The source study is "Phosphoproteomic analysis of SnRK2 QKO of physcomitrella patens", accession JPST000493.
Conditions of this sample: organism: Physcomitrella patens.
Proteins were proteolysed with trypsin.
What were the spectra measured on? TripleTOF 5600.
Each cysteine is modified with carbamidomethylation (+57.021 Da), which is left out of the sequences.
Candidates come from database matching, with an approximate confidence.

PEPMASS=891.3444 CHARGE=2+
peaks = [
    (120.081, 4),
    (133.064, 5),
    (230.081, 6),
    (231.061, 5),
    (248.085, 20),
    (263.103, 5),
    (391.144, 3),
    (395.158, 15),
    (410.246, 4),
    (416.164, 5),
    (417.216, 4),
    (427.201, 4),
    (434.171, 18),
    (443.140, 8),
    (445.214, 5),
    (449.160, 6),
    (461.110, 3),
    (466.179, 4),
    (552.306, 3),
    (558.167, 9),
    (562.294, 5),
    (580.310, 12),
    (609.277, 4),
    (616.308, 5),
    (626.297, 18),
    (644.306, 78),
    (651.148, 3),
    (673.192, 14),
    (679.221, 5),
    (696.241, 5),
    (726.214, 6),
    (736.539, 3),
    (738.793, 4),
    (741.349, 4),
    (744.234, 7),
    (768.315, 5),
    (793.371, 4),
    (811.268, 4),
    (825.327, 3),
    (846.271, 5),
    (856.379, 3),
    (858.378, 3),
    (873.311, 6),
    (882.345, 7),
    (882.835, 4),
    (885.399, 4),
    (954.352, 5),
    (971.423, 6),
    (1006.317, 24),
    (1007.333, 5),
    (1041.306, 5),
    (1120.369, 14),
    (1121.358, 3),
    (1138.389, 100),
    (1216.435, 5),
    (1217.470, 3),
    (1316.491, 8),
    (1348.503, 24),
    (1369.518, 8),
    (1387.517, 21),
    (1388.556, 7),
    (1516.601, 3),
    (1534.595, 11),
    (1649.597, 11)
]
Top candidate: AQSM(ox)PLPDDDDDAFDN
Match confidence: firm, 99%
Could also be: none found
PTMs: oxidation on M4
Chemical formula: C72H104N18O33S
Precursor error: +0.5 ppm
Matched intensity: 75%
Bonds covered: 10 of 15
Observed mass: 1780.674 Da
Stretches of unproven order: A1-M4, P5-L6
Annotated peaks:
1138.389  y10
644.306  b6
1348.503  y12
1387.517  b13
248.085  y2
434.171  b4
626.297  b6-H2O
395.158  y3
673.192  internal PDDDDD
1120.369  y10-H2O
1534.595  b14
1649.597  b15
558.167  internal PDDDD
1369.518  b13-H2O
1316.491  b12
443.140  internal PDDD
882.345  p-H2O(2+)
449.160  y4-NH3
230.081  y2-H2O
971.423  b9
416.164  b4-H2O
1041.306  y9
696.241  y6
616.308  a6
231.061  y2-NH3
263.103  internal FD
679.221  y6-NH3
741.349  b7
811.268  y7
882.835  p-NH3(2+)
120.081  F immonium
856.379  b8
1121.358  y10-NH3
1516.601  b14-H2O
461.110  internal DDDD